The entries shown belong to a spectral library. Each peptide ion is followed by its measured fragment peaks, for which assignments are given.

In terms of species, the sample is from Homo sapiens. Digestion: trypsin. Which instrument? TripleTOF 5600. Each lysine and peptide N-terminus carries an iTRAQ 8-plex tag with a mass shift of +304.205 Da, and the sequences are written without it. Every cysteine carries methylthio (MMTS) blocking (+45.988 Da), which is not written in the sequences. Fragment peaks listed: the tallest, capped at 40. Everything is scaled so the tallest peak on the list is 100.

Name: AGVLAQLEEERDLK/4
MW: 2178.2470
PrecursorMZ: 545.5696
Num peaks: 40
104.054 17
136.078 85
141.099 21
143.106 38
145.106 32
159.094 13
175.120 25
201.184 73
203.189 17
205.188 15
219.194 48
221.194 19
229.222 14
305.213 32
323.214 21
376.251 45 b1
404.276 17
418.288 23
420.243 31
433.268 76 b2
451.311 78 y1
479.346 43
504.351 16 a3
532.334 99 b3
533.315 22
533.367 18
547.325 13
564.411 18 y2
574.392 20
610.376 43
617.417 13
621.423 15
645.421 59 b4
749.393 100
768.426 18
774.480 24
787.482 17
844.505 19 b6
912.458 46
1222.645 17 y7
Confidence: 99%